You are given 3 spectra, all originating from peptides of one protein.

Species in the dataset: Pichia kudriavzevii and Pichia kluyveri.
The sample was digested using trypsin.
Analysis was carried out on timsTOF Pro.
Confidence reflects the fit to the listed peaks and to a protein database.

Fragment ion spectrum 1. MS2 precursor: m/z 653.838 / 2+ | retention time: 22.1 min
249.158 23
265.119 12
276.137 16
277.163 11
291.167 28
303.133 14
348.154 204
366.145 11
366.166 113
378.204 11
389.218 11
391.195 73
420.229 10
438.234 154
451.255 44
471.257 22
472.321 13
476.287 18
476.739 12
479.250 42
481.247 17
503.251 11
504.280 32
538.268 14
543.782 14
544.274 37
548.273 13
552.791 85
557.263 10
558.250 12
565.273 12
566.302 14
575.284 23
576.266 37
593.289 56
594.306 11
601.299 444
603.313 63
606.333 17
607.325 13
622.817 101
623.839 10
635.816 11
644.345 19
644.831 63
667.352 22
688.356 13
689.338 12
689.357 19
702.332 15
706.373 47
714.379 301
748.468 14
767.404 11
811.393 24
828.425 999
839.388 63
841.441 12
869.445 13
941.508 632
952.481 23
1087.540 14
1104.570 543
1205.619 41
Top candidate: TTYINIYFGSK (firm, 99%)
Labelled peaks:
249.158 23 unassigned
265.119 12 int TY
276.137 16 unassigned
277.163 11 unassigned
291.167 28 y3
303.133 14 unassigned
348.154 204 b3-H2O
366.145 11 unassigned
366.166 113 b3
378.204 11 int TYI
389.218 11 unassigned
391.195 73 int YIN
420.229 10 y4-H2O
438.234 154 y4
451.255 44 a4
471.257 22 y8²⁺
472.321 13 unassigned
476.287 18 unassigned
476.739 12 unassigned
479.250 42 b4
481.247 17 int IYFG
503.251 11 unassigned
504.280 32 int YINI
538.268 14 int NIYF
543.782 14 y9-H2O²⁺
544.274 37 y9-NH3²⁺
548.273 13 unassigned
552.791 85 y9²⁺
557.263 10 unassigned
558.250 12 unassigned
565.273 12 unassigned
566.302 14 unassigned
575.284 23 b5-H2O
576.266 37 b5-NH3
593.289 56 b5
594.306 11 y10-H2O²⁺
601.299 444 y5
603.313 63 y10²⁺
606.333 17 unassigned
607.325 13 unassigned
622.817 101 unassigned
623.839 10 unassigned
635.816 11 unassigned
644.345 19 unassigned
644.831 63 precursor-H2O²⁺
667.352 22 unassigned
688.356 13 unassigned
689.338 12 unassigned
689.357 19 unassigned
702.332 15 unassigned
706.373 47 b6
714.379 301 y6
748.468 14 unassigned
767.404 11 unassigned
811.393 24 y7-NH3
828.425 999 y7
839.388 63 unassigned
841.441 12 a7
869.445 13 b7
941.508 632 y8
952.481 23 unassigned
1087.540 14 y9-NH3
1104.570 543 y9
1205.619 41 y10

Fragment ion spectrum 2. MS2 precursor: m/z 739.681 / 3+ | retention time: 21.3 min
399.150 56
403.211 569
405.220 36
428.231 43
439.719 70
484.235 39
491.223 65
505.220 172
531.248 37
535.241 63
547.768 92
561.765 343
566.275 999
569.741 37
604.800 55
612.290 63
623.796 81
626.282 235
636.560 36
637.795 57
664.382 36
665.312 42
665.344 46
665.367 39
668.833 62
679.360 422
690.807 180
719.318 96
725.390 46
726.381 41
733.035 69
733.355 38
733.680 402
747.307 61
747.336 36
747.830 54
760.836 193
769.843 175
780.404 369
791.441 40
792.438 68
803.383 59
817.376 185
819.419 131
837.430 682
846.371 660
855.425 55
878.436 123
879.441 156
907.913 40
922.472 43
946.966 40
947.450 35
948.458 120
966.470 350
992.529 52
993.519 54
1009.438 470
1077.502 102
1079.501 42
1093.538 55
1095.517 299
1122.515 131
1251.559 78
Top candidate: GAGSHSSYVYLEEGTLYPMR (firm, 99%)
Labelled peaks:
399.150 56 unassigned
403.211 569 y3
405.220 36 unassigned
428.231 43 unassigned
439.719 70 unassigned
484.235 39 unassigned
491.223 65 unassigned
505.220 172 b10²⁺
531.248 37 unassigned
535.241 63 int YLEE
547.768 92 unassigned
561.765 343 b11²⁺
566.275 999 y4
569.741 37 unassigned
604.800 55 y10²⁺
612.290 63 unassigned
623.796 81 unassigned
626.282 235 b12²⁺
636.560 36 unassigned
637.795 57 unassigned
664.382 36 unassigned
665.312 42 unassigned
665.344 46 unassigned
665.367 39 unassigned
668.833 62 unassigned
679.360 422 y5
690.807 180 b13²⁺
719.318 96 b14²⁺
725.390 46 unassigned
726.381 41 unassigned
733.035 69 unassigned
733.355 38 unassigned
733.680 402 precursor-H2O³⁺
747.307 61 b8
747.336 36 unassigned
747.830 54 unassigned
760.836 193 b15-H2O²⁺
769.843 175 b15²⁺
780.404 369 y6
791.441 40 unassigned
792.438 68 unassigned
803.383 59 unassigned
817.376 185 b16-H2O²⁺
819.419 131 y7-H2O
837.430 682 y7
846.371 660 b9
855.425 55 unassigned
878.436 123 unassigned
879.441 156 unassigned
907.913 40 b17²⁺
922.472 43 unassigned
946.966 40 unassigned
947.450 35 b18-H2O²⁺
948.458 120 y8-H2O
966.470 350 y8
992.529 52 unassigned
993.519 54 unassigned
1009.438 470 b10
1077.502 102 y9-H2O
1079.501 42 unassigned
1093.538 55 unassigned
1095.517 299 y9
1122.515 131 b11
1251.559 78 b12

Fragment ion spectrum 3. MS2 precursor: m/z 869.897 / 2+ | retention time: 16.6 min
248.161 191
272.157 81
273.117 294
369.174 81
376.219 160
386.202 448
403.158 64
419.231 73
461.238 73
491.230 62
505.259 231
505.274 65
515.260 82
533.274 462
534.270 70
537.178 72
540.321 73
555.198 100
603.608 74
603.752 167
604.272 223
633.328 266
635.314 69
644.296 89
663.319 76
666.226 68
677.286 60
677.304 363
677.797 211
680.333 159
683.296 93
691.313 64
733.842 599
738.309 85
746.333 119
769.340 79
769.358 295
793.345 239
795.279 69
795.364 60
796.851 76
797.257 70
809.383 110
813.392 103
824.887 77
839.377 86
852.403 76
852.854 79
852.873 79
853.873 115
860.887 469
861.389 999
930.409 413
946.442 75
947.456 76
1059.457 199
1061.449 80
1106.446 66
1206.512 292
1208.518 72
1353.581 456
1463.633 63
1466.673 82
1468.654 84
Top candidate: NSALFFEHC(cam)QEQTK (firm, 99%)
Labelled peaks:
248.161 191 y2
272.157 81 unassigned
273.117 294 b3
369.174 81 b4-NH3
376.219 160 y3
386.202 448 b4
403.158 64 unassigned
419.231 73 int SALF
461.238 73 unassigned
491.230 62 unassigned
505.259 231 y4
505.274 65 a5
515.260 82 b5-H2O
533.274 462 b5
534.270 70 unassigned
537.178 72 unassigned
540.321 73 unassigned
555.198 100 int EHC(cam)Q
603.608 74 unassigned
603.752 167 unassigned
604.272 223 unassigned
633.328 266 y5
635.314 69 unassigned
644.296 89 unassigned
663.319 76 b6-NH3
666.226 68 unassigned
677.286 60 unassigned
677.304 363 y10²⁺
677.797 211 unassigned
680.333 159 b6
683.296 93 unassigned
691.313 64 unassigned
733.842 599 y11²⁺
738.309 85 unassigned
746.333 119 b12²⁺
769.340 79 unassigned
769.358 295 y12²⁺
793.345 239 y6
795.279 69 unassigned
795.364 60 unassigned
796.851 76 b13²⁺
797.257 70 unassigned
809.383 110 b7
813.392 103 unassigned
824.887 77 unassigned
839.377 86 unassigned
852.403 76 unassigned
852.854 79 unassigned
852.873 79 unassigned
853.873 115 unassigned
860.887 469 precursor-H2O²⁺
861.389 999 precursor-NH3²⁺
930.409 413 y7
946.442 75 b8
947.456 76 unassigned
1059.457 199 y8
1061.449 80 unassigned
1106.446 66 unassigned
1206.512 292 y9
1208.518 72 unassigned
1353.581 456 y10
1463.633 63 unassigned
1466.673 82 y11
1468.654 84 unassigned

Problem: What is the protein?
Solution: PA14 domain-containing protein (DAPK24_042050, A0AAV5R953, Pichia kluyveri).

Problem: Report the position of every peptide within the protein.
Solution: GAGSHSSYVYLEEGTLYPMR (167-186), TTYINIYFGSK (187-197), NSALFFEHCQEQTK (472-485).

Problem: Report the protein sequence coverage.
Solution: Coverage = 45/544 residues = 8%.